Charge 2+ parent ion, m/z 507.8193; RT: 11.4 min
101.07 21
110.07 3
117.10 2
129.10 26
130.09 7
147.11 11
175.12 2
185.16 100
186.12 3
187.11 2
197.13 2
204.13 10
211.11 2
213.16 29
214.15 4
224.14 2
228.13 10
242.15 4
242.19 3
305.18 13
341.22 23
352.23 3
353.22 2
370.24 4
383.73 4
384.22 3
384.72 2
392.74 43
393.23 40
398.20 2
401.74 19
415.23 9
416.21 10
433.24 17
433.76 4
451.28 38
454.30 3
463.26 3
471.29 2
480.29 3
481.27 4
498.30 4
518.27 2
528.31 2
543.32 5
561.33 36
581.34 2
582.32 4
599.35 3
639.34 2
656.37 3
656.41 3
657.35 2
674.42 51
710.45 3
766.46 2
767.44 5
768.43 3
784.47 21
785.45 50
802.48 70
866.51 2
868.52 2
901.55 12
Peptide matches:
  LVQLKQTGK, 99%
Modifications: none
Protein: Pyruvate dehydrogenase protein X component, mitochondrial (PDHX, O00330)
Protein positions: 219-227
Species: Homo sapiens
Labelled peaks: 185.16: a2+, 802.48: y7+, 674.42: y6+, 785.45: y7-NH3+, 392.74: y7-H2O++, 393.23: y7-NH3++, 451.28: y8++, 561.33: y5+, 213.16: b2+, 129.10: y1-H2O+, 341.22: b3+, 101.07: immonium Q, 784.47: y7-H2O+, 401.74: y7++, 433.24: y4+, 305.18: y3+, 901.55: y8+, 147.11: y1+, 416.21: y4-NH3+, 228.13: int. VQ, 204.13: y2+, 415.23: y4-H2O+, 130.09: y1-NH3+, 543.32: y5-H2O+, 370.24: int. QLK, 498.30: int. QLKQ, 242.15: int. QL, 214.15: int. QL-CO, 656.41: y6-H2O+, 242.19: int. LK, 454.30: b4+, 710.45: b6+, 186.12: y2-H2O+, 471.29: int. LKQT, 187.11: y2-NH3+, 868.52: b8+

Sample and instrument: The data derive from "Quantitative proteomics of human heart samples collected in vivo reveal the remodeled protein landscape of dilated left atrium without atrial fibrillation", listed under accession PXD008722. The sample was prepared from Homo sapiens. The sample: material: right atrium biopsy; clinical group: mitral valve regurgitation; fraction: 11. Digestion of the proteins employed trypsin. Acquired on Q Exactive with HCD.